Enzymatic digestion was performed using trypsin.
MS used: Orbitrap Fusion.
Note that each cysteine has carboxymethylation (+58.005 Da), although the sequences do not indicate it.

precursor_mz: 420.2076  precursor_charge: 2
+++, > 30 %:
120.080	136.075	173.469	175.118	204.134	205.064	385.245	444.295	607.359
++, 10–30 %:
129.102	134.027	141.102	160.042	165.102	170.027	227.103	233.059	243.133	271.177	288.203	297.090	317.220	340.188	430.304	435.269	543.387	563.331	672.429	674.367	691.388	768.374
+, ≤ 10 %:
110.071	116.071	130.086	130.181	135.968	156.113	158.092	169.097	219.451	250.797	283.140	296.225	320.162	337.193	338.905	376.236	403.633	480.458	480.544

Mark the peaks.
175.118,y1
288.203,y2
444.295,y4
607.359,y5
768.374,y6
233.059,b2
158.092,y1-NH3
271.177,y2-NH3
205.064,a2
320.162,int. YGV
136.075,immonium Y

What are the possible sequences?
ACYGVLR
Match probability: 0.99
Other possibilities: none close

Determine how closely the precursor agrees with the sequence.
Calculated m/z: 420.2076; error: -0.1 ppm.

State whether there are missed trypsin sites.
Missed sites: 0.